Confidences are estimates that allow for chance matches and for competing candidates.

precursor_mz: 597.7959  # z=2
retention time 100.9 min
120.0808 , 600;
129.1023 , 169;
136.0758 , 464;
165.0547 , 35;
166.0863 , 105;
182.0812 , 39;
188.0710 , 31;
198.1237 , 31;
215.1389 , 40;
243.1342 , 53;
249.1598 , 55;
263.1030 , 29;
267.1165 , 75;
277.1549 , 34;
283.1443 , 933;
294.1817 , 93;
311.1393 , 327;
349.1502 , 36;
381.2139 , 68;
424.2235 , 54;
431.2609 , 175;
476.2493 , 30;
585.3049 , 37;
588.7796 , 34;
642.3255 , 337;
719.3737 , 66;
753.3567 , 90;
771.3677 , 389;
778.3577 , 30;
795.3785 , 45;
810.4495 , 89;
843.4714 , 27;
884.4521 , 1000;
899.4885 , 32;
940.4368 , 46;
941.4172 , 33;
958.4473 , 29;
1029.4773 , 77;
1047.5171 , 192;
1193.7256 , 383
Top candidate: FYLEGGFSKF
Reliability: very strong
Also possible: none in contention
Elemental formula: C60H79N11O15
Monoisotopic mass: 1193.5757 Da
Matched intensity: 76%
Bond coverage: 8 of 9
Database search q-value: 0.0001
Organism: Homo sapiens
Stretches of unproven order: G6-F7
Fragment assignments:
120.0808 , 600 imm. F;
129.1023 , 169 n/a;
136.0758 , 464 imm. Y;
165.0547 , 35 n/a;
166.0863 , 105 y1;
182.0812 , 39 n/a;
188.0710 , 31 n/a;
198.1237 , 31 n/a;
215.1389 , 40 int LE-CO;
243.1342 , 53 int LE;
249.1598 , 55 n/a;
263.1030 , 29 n/a;
267.1165 , 75 n/a;
277.1549 , 34 y2-NH3;
283.1443 , 933 a2;
294.1817 , 93 y2;
311.1393 , 327 b2;
349.1502 , 36 int GGFS;
381.2139 , 68 y3;
424.2235 , 54 b3;
431.2609 , 175 n/a;
476.2493 , 30 n/a;
585.3049 , 37 y5;
588.7796 , 34 n/a;
642.3255 , 337 y6;
719.3737 , 66 n/a;
753.3567 , 90 y7-H2O;
771.3677 , 389 y7;
778.3577 , 30 n/a;
795.3785 , 45 n/a;
810.4495 , 89 n/a;
843.4714 , 27 n/a;
884.4521 , 1000 y8;
899.4885 , 32 n/a;
940.4368 , 46 n/a;
941.4172 , 33 n/a;
958.4473 , 29 n/a;
1029.4773 , 77 n/a;
1047.5171 , 192 y9;
1193.7256 , 383 n/a

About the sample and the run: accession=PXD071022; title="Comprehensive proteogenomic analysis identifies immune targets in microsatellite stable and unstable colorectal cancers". This sample is of Homo sapiens origin. Recorded for this sample: material: primary tumor tissue (colon); clinical group: colorectal adenocarcinoma; extract: HLA class I peptides (W6/32 immunoprecipitation). Keep in mind that nobody digested this sample with a protease before measuring it. These spectra were measured on Orbitrap Ascend.